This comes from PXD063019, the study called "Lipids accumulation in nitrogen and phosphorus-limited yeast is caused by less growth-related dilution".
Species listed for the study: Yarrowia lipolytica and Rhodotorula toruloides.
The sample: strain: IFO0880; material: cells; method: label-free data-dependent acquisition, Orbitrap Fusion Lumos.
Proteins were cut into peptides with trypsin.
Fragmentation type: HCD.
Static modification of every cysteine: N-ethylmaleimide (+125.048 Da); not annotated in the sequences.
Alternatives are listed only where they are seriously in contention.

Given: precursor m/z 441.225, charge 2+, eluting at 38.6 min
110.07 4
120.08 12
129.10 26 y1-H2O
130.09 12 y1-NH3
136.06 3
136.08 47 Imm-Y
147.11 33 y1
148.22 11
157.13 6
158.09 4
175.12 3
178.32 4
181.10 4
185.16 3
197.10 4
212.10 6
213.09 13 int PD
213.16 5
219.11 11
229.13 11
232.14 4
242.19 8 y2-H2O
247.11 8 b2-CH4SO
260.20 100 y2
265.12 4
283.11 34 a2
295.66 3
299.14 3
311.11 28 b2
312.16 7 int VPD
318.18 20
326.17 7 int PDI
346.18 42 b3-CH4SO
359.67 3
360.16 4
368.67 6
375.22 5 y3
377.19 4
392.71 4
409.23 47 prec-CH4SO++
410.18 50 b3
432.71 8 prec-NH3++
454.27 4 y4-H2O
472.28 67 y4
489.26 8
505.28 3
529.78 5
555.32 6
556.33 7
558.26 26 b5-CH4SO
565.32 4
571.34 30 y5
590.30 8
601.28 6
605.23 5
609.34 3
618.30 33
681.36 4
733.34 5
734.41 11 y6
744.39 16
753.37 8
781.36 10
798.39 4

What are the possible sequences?
M(+15.99)YVPDIK (99%)

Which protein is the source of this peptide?
5-methyltetrahydropteroyltriglutamate-homocysteine S-methyltransferase (Rt10032_c20g6407, A0A511KPV3, Rhodotorula toruloides), residues 97 to 103 (other genes whose proteins hold it: 2).

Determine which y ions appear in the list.
y1, y2, y3, y4, y5 and y6.